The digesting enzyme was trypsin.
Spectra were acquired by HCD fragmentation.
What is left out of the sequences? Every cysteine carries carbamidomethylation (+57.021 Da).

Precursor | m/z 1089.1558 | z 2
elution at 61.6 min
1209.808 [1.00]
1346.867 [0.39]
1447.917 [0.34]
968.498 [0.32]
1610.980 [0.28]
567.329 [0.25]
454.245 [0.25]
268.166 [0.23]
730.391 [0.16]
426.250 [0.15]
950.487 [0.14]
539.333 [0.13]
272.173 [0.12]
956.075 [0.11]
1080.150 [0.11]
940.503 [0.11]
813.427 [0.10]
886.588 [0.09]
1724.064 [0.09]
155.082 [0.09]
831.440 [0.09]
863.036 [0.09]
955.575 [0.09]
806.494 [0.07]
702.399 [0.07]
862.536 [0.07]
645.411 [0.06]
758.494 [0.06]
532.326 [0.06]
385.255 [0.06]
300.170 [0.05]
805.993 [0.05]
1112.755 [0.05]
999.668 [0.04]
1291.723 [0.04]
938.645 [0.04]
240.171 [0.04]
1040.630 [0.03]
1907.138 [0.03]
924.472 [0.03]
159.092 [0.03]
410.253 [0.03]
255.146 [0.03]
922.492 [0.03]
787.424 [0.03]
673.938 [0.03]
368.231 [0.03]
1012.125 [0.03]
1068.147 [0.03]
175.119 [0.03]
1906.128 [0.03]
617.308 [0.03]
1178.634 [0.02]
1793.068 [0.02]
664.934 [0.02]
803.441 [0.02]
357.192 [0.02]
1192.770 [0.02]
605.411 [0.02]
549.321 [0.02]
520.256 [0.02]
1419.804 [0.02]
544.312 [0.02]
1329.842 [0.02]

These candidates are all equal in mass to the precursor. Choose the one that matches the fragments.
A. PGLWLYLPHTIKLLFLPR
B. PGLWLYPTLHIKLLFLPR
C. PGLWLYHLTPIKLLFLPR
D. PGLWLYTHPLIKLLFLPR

D, i.e. PGLWLYTHPLIKLLFLPR.

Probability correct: 99%
Interpreted peaks: 175.119 -> y1 | 272.173 -> y2 | 385.255 -> y3 | 532.326 -> y4 | 645.411 -> y5 | 758.494 -> y6 | 886.588 -> y7 | 999.668 -> y8 | 1112.755 -> y9 | 1209.808 -> y10 | 605.411 -> y10^2 | 1346.867 -> y11 | 673.938 -> y11^2 | 1447.917 -> y12 | 1610.980 -> y13 | 805.993 -> y13^2 | 1724.064 -> y14 | 862.536 -> y14^2 | 955.575 -> y15^2 | 1012.125 -> y16^2 | 1040.630 -> y17^2 | 155.082 -> b2 | 268.166 -> b3 | 454.245 -> b4 | 567.329 -> b5 | 730.391 -> b6 | 831.440 -> b7 | 968.498 -> b8 | 1178.634 -> b10 | 1291.723 -> b11 | 1419.804 -> b12 | 1906.128 -> b16 | 255.146 -> y2-NH3 | 368.231 -> y3-NH3 | 1329.842 -> y11-NH3 | 549.321 -> b5-H2O | 813.427 -> b7-H2O | 950.487 -> b8-H2O | 240.171 -> a3 | 426.250 -> a4 | 539.333 -> a5 | 702.399 -> a6 | 803.441 -> a7 | 940.503 -> a8 | 1080.150 -> precursor-H2O^2 | 300.170 -> internal-LW | 357.192 -> internal-GLW | 159.092 -> W immonium | 806.494 -> y13^2 isotope | 863.036 -> y14^2 isotope | 956.075 -> y15^2 isotope | 1907.138 -> b16 isotope